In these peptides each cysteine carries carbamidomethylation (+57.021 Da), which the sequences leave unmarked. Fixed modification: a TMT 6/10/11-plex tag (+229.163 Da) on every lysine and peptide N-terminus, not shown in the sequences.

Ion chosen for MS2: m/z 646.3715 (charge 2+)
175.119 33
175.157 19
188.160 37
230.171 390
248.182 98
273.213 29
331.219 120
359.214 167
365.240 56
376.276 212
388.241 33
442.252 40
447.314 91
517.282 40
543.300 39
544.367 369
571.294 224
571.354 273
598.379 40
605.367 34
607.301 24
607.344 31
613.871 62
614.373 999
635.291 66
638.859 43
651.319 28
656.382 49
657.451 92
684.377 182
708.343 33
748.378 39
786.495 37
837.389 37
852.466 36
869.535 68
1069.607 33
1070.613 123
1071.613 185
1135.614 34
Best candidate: EM(+15.99)ELPAK - 99%
Modified residues: oxidation on M2
Chemical formula: C51[13C]8H100N10[15N]2O17S
Precursor error: +2.0 ppm
Bond coverage: 6 of 6
Species: Homo sapiens
Observed mass: 1290.728 Da
Assigned peaks:
175.119 33 unknown
175.157 19 unknown
188.160 37 unknown
230.171 390 cleaved tag
248.182 98 unknown
273.213 29 unknown
331.219 120 a1+
359.214 167 b1+
365.240 56 unknown
376.276 212 y1+
388.241 33 unknown
442.252 40 b2-CH4SO+
447.314 91 y2+
517.282 40 unknown
543.300 39 unknown
544.367 369 y3+
571.294 224 b3-CH4SO+
571.354 273 unknown
598.379 40 unknown
605.367 34 unknown
607.301 24 a3+
607.344 31 unknown
613.871 62 unknown
614.373 999 p-CH4SO++
635.291 66 b3+
638.859 43 unknown
651.319 28 unknown
656.382 49 unknown
657.451 92 y4+
684.377 182 b4-CH4SO+
708.343 33 unknown
748.378 39 b4+
786.495 37 y5+
837.389 37 unknown
852.466 36 b6-CH4SO+
869.535 68 y6-CH4SO+
1069.607 33 unknown
1070.613 123 unknown
1071.613 185 unknown
1135.614 34 unknown

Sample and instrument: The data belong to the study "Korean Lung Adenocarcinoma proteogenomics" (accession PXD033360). The sample was taken from Homo sapiens. The sample: material: lung tissue; clinical group: never-smoker lung adenocarcinoma without EGFR or ALK alteration; extract: tryptic peptides, high-pH reversed-phase fraction, global proteome; fraction: 24. The proteins underwent trypsin digestion. The mass spectrometer used was Q Exactive, with HCD as the fragmentation method.